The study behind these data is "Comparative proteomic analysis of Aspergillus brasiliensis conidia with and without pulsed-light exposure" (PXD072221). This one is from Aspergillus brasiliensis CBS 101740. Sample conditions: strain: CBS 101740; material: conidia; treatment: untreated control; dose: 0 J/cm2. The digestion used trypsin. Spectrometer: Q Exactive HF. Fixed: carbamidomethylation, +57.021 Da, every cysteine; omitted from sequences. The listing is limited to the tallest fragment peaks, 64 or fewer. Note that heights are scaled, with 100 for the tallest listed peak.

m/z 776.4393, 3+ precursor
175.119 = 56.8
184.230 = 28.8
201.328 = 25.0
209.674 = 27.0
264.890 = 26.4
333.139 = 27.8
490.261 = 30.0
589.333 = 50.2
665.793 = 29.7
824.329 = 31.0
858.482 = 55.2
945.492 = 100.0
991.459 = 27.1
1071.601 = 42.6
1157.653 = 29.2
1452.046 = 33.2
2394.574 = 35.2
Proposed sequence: KVNNFIAAVNVLVENIVSIDR
P(correct): 90%
Mods: none
Molecular formula: C104H175N29O31
Theoretical neutral mass: 2326.3009 Da
Mass error: -2.1 ppm
Backbone bonds with an ion: 7 of 20
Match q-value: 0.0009
Identified fragments:
* 175.119 = y1
* 490.261 = y4
* 589.333 = y5
* 858.482 = b8
* 945.492 = y8
* 1071.601 = b10
* 1157.653 = y10